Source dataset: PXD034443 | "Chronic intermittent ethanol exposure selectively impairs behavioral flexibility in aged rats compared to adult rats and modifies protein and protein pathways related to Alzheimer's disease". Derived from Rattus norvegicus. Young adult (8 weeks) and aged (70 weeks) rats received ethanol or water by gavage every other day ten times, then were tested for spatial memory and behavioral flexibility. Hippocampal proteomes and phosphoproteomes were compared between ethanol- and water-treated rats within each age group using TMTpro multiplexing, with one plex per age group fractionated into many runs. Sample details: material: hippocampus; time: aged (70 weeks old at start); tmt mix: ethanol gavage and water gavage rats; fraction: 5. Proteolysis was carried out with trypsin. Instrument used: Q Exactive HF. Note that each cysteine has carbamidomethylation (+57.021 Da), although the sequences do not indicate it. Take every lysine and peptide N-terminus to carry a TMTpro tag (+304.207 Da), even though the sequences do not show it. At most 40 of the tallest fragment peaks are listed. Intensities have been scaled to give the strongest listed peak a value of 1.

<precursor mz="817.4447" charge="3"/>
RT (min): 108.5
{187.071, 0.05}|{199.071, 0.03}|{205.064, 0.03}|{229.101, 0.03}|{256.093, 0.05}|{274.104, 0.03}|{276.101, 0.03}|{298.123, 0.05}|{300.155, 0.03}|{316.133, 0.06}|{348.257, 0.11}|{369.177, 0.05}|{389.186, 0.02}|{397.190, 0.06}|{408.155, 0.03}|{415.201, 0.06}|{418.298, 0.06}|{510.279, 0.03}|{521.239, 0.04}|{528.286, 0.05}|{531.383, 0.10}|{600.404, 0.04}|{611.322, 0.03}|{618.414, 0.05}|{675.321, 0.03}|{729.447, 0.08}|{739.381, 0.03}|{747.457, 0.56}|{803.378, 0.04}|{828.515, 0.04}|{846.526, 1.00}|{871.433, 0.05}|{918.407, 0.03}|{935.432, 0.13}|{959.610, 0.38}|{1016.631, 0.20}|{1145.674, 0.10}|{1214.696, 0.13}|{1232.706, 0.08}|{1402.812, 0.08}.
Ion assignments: y4 (408.155) | y5 (521.239) | y9 (935.432) | b1 (418.298) | b2 (531.383) | b3 (618.414) | b4 (747.457) | b5 (846.526) | b6 (959.610) | b7 (1016.631) | b8 (1145.674) | b9 (1232.706) | b11 (1402.812) | y2-NH3 (187.071) | y9-CH4SO (871.433) | y9-NH3 (918.407) | b3-H2O (600.404) | b4-H2O (729.447) | b5-H2O (828.515) | b9-H2O (1214.696) | int(M(+15.99)G) (205.064) | int(PM) (229.101) | int(GES-H2O) (256.093) | int(GES) (274.104) | int(M(+15.99)GA) (276.101) | int(PMS-H2O) (298.123) | int(IGE) (300.155) | int(PMS) (316.133) | int(LM(+15.99)GA) (389.186) | int(PMSV) (415.201) | int(PMSVL) (528.286) | int(PMSVLM(+15.99)) (675.321)
Match: LISEVIGESLGIPMSVLM(+15.99)GAN
P(correct): 98%
Chemical formula: C101[13C]7H185N23[15N]2O34S2; Calculated monoisotopic mass: 2449.3133 Da; Precursor mass error: -0.4 ppm; Matched intensity: 91%; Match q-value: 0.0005; Source protein: Glycerol-3-phosphate dehydrogenase [NAD(+)], cytoplasmic (Gpd1, O35077); Location: 131-151; Species: Rattus norvegicus; Neutral mass: 2449.312 Da; Termini: one end was not made by the enzyme